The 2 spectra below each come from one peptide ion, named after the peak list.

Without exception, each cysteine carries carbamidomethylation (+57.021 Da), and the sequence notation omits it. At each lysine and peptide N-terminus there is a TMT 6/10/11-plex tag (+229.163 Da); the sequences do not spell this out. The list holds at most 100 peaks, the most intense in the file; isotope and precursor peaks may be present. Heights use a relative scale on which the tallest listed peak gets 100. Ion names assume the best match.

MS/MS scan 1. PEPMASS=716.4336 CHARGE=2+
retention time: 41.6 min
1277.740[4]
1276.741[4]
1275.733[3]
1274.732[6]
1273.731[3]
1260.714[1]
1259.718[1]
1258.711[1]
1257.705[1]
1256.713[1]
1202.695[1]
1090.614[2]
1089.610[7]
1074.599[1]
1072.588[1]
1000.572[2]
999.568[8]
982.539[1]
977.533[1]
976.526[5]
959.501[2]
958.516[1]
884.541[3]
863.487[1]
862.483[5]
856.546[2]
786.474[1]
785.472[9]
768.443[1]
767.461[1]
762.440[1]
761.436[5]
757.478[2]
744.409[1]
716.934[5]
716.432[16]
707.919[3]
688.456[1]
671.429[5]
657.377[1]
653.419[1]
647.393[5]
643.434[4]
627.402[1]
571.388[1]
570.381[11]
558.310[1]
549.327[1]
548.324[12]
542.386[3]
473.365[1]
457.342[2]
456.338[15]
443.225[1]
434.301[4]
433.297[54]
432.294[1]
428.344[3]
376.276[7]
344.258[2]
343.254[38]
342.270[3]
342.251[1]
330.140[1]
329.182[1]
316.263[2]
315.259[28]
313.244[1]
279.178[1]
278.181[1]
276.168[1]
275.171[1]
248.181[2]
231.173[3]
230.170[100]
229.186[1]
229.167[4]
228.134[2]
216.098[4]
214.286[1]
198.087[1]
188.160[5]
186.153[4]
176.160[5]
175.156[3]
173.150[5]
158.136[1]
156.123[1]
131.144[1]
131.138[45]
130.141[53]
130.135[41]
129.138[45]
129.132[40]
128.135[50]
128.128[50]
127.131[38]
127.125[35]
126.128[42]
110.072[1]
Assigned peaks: 376.276 = y1+ +K, 433.297 = y2+ +G, 548.324 = y3+ +D, 647.393 = y4+ +V, 761.436 = y5+ +N, 862.483 = y6+ +T, 976.526 = y7+ +N, 1089.610 = y8+ +L, 343.254 = b1+ +I, 456.338 = b2+ +L, 570.381 = b3+ +N, 671.429 = b4+ +T, 785.472 = b5+ +N, 884.541 = b6+ +V, 999.568 = b7+ +D, 744.409 = y5-NH3+, 958.516 = y7-H2O+, 959.501 = y7-NH3+, 1072.588 = y8-NH3+, 653.419 = b4-H2O+, 767.461 = b5-H2O+, 768.443 = b5-NH3+, 982.539 = b7-NH3+, 315.259 = a1+, 428.344 = a2+, 542.386 = a3+, 643.434 = a4+, 757.478 = a5+, 856.546 = a6+, 707.919 = p-NH3++, 716.432 = p++, 198.087 = int NT-H2O, 216.098 = int NT, 228.134 = int LN, 329.182 = int LNT, 330.140 = int NTN, 443.225 = int LNTN, 230.170 = tag ion, 126.128 = reporter, 127.125 = reporter, 127.131 = reporter, 128.128 = reporter, 128.135 = reporter, 129.132 = reporter, 129.138 = reporter, 130.135 = reporter, 130.141 = reporter, 131.138 = reporter, 131.144 = reporter, 231.173 = tag ion 13C, 316.263 = a1+ 13C, 344.258 = b1+ 13C, 434.301 = y2+ 13C, 457.342 = b2+ 13C, 549.327 = y3+ 13C, 571.388 = b3+ 13C, 716.934 = p++ 13C, 762.440 = y5+ 13C, 786.474 = b5+ 13C, 863.487 = y6+ 13C, 977.533 = y7+ 13C, 1000.572 = b7+ 13C, 1090.614 = y8+ 13C
Call: ILNTNVDGK (prob. 99%)
Modified residues: only the fixed ones
Monoisotopic mass: 1430.8499 Da
Mass error: +1.9 ppm
Source protein: 40S ribosomal protein S18, putative (PF3D7_1126200, Q8IIA2)
Residues the ladder does not order: none

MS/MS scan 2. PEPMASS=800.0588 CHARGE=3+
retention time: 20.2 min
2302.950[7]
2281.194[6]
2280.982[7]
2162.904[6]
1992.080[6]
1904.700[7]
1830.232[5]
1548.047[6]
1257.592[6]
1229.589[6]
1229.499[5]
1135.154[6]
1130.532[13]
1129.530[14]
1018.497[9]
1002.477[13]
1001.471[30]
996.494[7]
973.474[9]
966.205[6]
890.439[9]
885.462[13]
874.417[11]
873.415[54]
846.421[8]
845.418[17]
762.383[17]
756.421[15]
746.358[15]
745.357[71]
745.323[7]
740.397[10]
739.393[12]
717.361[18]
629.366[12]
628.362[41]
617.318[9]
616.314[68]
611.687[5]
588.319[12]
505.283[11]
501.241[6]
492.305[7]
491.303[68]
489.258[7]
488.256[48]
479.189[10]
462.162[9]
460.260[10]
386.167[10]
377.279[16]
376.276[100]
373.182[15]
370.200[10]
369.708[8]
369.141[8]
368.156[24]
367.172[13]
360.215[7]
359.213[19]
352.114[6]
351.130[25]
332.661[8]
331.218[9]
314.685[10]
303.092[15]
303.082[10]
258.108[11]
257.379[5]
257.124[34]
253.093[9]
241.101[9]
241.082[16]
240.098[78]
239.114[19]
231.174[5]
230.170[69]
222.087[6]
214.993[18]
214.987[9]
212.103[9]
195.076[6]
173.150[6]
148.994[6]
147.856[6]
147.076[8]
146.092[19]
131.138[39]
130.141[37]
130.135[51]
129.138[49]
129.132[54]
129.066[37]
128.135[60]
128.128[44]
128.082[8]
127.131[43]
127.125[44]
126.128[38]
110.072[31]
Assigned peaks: 376.276 = y1+ +K, 491.303 = y2+ +D, 628.362 = y3+ +H, 314.685 = y3++, 756.421 = y4+ +Q, 885.462 = y5+ +E, 359.213 = b1+ +E, 488.256 = b2+ +E, 616.314 = b3+ +Q, 745.357 = b4+ +E, 873.415 = b5+ +Q, 1001.471 = b6+ +Q, 1129.530 = b7+ +Q, 1257.592 = b8+ +Q, 739.393 = y4-NH3+, 369.708 = y4-H2O++, 370.200 = y4-NH3++, 996.494 = y6-NH3+, 331.218 = a1+, 460.260 = a2+, 588.319 = a3+, 717.361 = a4+, 845.418 = a5+, 973.474 = a6+, 1229.589 = a8+, 240.098 = int EQ-H2O, 253.093 = int HD, 257.124 = int QQ, 258.108 = int EQ, 368.156 = int QEQ-H2O, 386.167 = int QEQ, 110.072 = H immonium, 230.170 = tag ion, 126.128 = reporter, 127.125 = reporter, 127.131 = reporter, 128.128 = reporter, 128.135 = reporter, 129.132 = reporter, 129.138 = reporter, 130.135 = reporter, 130.141 = reporter, 131.138 = reporter, 231.174 = tag ion 13C, 241.101 = int EQ-H2O 13C, 360.215 = b1+ 13C, 377.279 = y1+ 13C, 489.258 = b2+ 13C, 492.305 = y2+ 13C, 617.318 = b3+ 13C, 629.366 = y3+ 13C, 740.397 = y4-NH3+ 13C, 746.358 = b4+ 13C, 846.421 = a5+ 13C, 874.417 = b5+ 13C, 1002.477 = b6+ 13C, 1130.532 = b7+ 13C
Call: EEQEQQQQQQEQHDK (prob. 99%)
Modified residues: only the fixed ones
Monoisotopic mass: 2397.1562 Da
Mass error: -0.7 ppm
Source protein: Uncharacterized protein (PF3D7_0526800, Q8I3J7)
Residues the ladder does not order: none

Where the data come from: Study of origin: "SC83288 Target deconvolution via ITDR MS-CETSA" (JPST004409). The sample was prepared from Plasmodium falciparum. Recorded for this sample: run type: fraction series; material: live cells; treatment: SC83288 dose series and vehicle (DMSO); thermal challenge temperature: 37 °C; TMT channels: 10-point SC83288 concentration range and DMSO; fraction: 8. Protease used: trypsin. Instrument = Q Exactive; fragmentation = HCD.